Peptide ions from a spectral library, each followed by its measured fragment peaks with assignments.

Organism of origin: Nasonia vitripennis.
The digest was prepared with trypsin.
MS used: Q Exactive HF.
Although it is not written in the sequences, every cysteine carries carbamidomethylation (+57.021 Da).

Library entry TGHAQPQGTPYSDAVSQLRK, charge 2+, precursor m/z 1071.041
1646.8474; 100 (y15) | 495.2299; 90 (b5) | 1263.6666; 37 (y11)
367.1720; 29 (b4) | 296.1345; 27 (b3) | 1062.0359; 23 (parent-H2O++)
384.1965; 18 | 801.4901; 17 (y7) | 878.4091; 15 (b9)
879.4351; 12 (y16-NH3++) | 992.0037; 12 (y18++) | 1421.7295; 11 (y13)
1774.9119; 11 (y16) | 1007.4968; 10 | 823.9279; 10 (y15++)
477.2206; 10 (b5-H2O) | 1845.9545; 9 (y17) | 1629.8219; 8 (y15-NH3)
1340.5813; 7 (b13) | 337.1620; 7 (int. HAQ) | 860.3998; 7 (b9-H2O)
998.4897; 7 | 720.3394; 7 (b7) | 1049.5292; 7
467.2365; 7 (a5) | 1006.9980; 6 | 1518.7352; 6
631.3881; 6 (y5) | 478.2075; 6 (b5-NH3) | 1511.7024; 6
1364.7413; 5 | 878.9577; 3 (y16-H2O++) | 1549.8065; 3 (y14)
777.3574; 3 (b8) | 1758.9137; 3 | 1510.6791; 3 (b15)
319.1502; 3 | 997.9867; 3 (b19++) | 1628.8529; 3 (y15-H2O)
422.1753; 3 | 1022.4935; 3 | 1003.5563; 3 (y9)
1135.5715; 3 | 339.1756; 2 (a4) | 204.0869; 2
1630.8036; 2 | 209.1024; 2 (int. HA) | 923.9822; 2
1049.0225; 2 | 1054.0131; 2 | 1757.9271; 2
1365.7092; 2 | 1423.7667; 2 | 861.3869; 2 (b9-NH3)
Estimated confidence: very strong

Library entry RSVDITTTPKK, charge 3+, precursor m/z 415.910
458.2348; 100 (b4) | 558.2623; 85 | 246.1267; 70
571.3191; 38 (b5) | 372.2600; 36 (y3) | 129.1022; 33 (y1-H2O)
175.1196; 26 | 226.1547; 26 | 574.3558; 23 (y5)
387.1985; 19 | 675.4043; 19 (y6) | 133.0430; 16
473.3072; 14 (y4) | 147.1126; 13 (y1) | 407.6837; 13
407.1824; 11 | 274.1219; 11 | 130.0862; 11 (y1-NH3)
309.6752; 10 | 671.3454; 10 | 618.3436; 9
229.0995; 9 | 501.2395; 8 | 672.3583; 8
654.3553; 8 (b6-H2O) | 183.1122; 7 | 344.9758; 7
110.0714; 7 | 155.1177; 7 | 358.1999; 6
343.2083; 6 (b3) | 185.0918; 5 | 244.1648; 5
120.0808; 5 | 312.1774; 5 | 406.7143; 5
360.1391; 4 | 632.3381; 4 | 521.3038; 4
275.2073; 4 (y2) | 173.1286; 4 | 370.1710; 4
331.1412; 4 | 377.1903; 4 | 203.1018; 4
611.3418; 4 | 403.8999; 4 | 354.2485; 4 (y3-H2O)
603.3042; 4 | 474.3178; 3 | 157.0963; 2
136.0752; 2 | 441.2130; 2 (b4-NH3) | 201.1237; 2
512.3157; 2 | 336.6859; 2 (b6++) | 755.4004; 2 (b7-H2O)
234.0971; 2 | 215.1411; 2 | 327.6811; 2 (b6-H2O++)
715.3939; 2 | 397.8993; 2 | 197.1283; 2
425.2617; 2 | 161.0376; 2 | 386.2492; 2
455.2980; 2 (y4-H2O) | 369.1997; 2 | 201.1049; 2
327.2016; 2 (int. TPK) | 237.1572; 2 (y4++) | 484.2187; 2
143.0819; 2 | 102.0549; 2 | 588.3243; 2
117.1030; 2 | 358.7063; 2 | 378.2050; 2 (b7-H2O++)
313.6863; 2 | 158.0920; 2 | 398.6925; 2
200.1399; 2 | 214.1182; 1 | 218.1504; 1
263.1598; 1 | 338.2060; 1 (y6++) | 187.1417; 1
143.1187; 1 | 157.1332; 1 | 400.1668; 1
622.3505; 1 | 315.2115; 1 (a3) | 788.4890; 1 (y7)
320.1944; 1 | 101.0714; 1 | 733.3679; 1
191.0838; 1 | 541.2382; 1 | 373.2084; 1
116.0713; 1
Estimated confidence: very strong